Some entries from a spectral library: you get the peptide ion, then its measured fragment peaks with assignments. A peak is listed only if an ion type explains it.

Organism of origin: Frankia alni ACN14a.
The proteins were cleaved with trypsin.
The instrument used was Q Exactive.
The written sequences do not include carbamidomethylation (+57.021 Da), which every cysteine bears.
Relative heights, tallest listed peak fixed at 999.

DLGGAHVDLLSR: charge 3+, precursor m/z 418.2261
> 88.040,25 = a1
> 110.072,285 = H immonium
> 143.118,41 = int LG-CO
> 158.092,33 = y1-NH3
> 171.113,17 = int LG
> 175.119,148 = y1
> 181.108,22 = int AH-CO
> 201.124,999 = a2
> 209.104,42 = int AH
> 209.139,54 = int HV-CO
> 229.118,86 = b2
> 237.135,57 = int HV
> 245.124,31 = y2-NH3
> 262.152,46 = y2
> 266.125,23 = int GAH
> 323.146,140 = int GGAH
> 352.164,18 = int HVD
> 375.235,50 = y3
> 420.241,253 = y7++
> 455.759,41 = y8++
> 488.320,140 = y4
> 503.780,19 = y10-H2O++
> 512.781,307 = y10++
> 603.346,279 = y5
> 702.415,272 = y6
> 839.473,42 = y7
Probability: 0.99

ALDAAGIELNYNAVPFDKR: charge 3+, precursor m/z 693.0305
> 143.118,115 = int GI-CO
> 157.134,693 = a2
> 159.077,68 = int DA-CO
> 171.113,102 = int GI
> 175.119,208 = y1
> 185.129,321 = b2
> 187.071,125 = int DA
> 201.123,70 = int LD-CO
> 229.118,95 = int LD
> 242.150,82 = int AGI
> 258.108,188 = int DAA
> 285.155,50 = int NAV
> 300.155,509 = b3
> 303.214,555 = y2
> 315.130,152 = int DAAG
> 343.197,57 = a4
> 357.177,79 = int ELN
> 371.192,160 = b4
> 442.231,47 = b5
> 645.334,60 = y5-NH3
> 662.362,999 = y5
> 668.855,68 = y11++
> 733.376,68 = y12++
> 761.431,159 = y6
> 818.426,126 = y14++
> 832.469,170 = y7
> 853.945,83 = y15++
> 929.477,58 = y8-NH3
> 946.509,252 = y8
> 946.981,58 = y17++
> 1109.575,195 = y9
> 1206.601,55 = y10-NH3
> 1223.618,252 = y10
> 1336.701,116 = y11
> 1465.748,92 = y12
Probability: 0.99

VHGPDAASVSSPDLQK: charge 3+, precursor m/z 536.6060
> 129.102,999 = y1-H2O
> 147.113,66 = y1
> 159.113,160 = int SV-CO
> 187.108,80 = int SV
> 213.087,122 = int PD
> 237.134,165 = b2
> 257.161,89 = y2-H2O
> 258.143,104 = y2-NH3
> 275.171,100 = y2
> 294.156,50 = b3
> 300.119,46 = int SPD
> 300.671,137 = y5++
> 326.171,61 = int PDL
> 359.169,90 = b8-H2O++
> 388.255,131 = y3
> 454.227,92 = int PDLQ
> 506.241,56 = b5
> 507.265,231 = y10-H2O++
> 577.272,251 = b6
> 600.336,450 = y5
> 620.312,205 = a7
> 648.311,278 = b7
> 648.823,389 = y13-H2O++
> 687.368,212 = y6
> 717.332,560 = b8-H2O
> 735.342,270 = b8
> 756.386,55 = y7-H2O
> 774.400,617 = y7
> 816.399,52 = b9-H2O
> 873.461,52 = y8
> 1013.525,117 = y10-H2O
Probability: 0.99

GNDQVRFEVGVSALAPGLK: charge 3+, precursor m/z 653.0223
> 147.113,63 = y1
> 155.082,72 = int PG
> 157.097,62 = int VG
> 159.076,75 = int SA
> 169.098,54 = int AP
> 172.071,70 = b2
> 187.107,79 = int VS
> 226.119,65 = int APG
> 244.094,51 = int DQ
> 244.128,51 = int GVS
> 249.122,51 = int FE-CO
> 260.197,55 = y2
> 268.165,101 = int PGL
> 272.161,63 = int SAL
> 277.118,92 = int FE
> 286.139,86 = int EVG
> 287.098,47 = b3
> 317.219,54 = y3
> 396.261,53 = y4-H2O
> 414.271,999 = y4
> 433.218,57 = int RFE
> 485.308,305 = y5
> 532.288,63 = int VRFE
> 598.395,314 = y6
> 669.434,215 = y7
> 670.319,90 = b6
> 756.463,631 = y8
> 771.961,57 = y15++
> 855.533,45 = y9
> 893.486,46 = y17++
> 912.555,172 = y10
> 918.444,70 = a8
> 929.412,63 = b8-NH3
> 946.439,289 = b8
> 1045.509,129 = b9
> 1085.511,64 = b10-NH3
> 1102.529,440 = b10
> 1173.601,84 = a11
> 1201.600,64 = b11
Probability: 0.99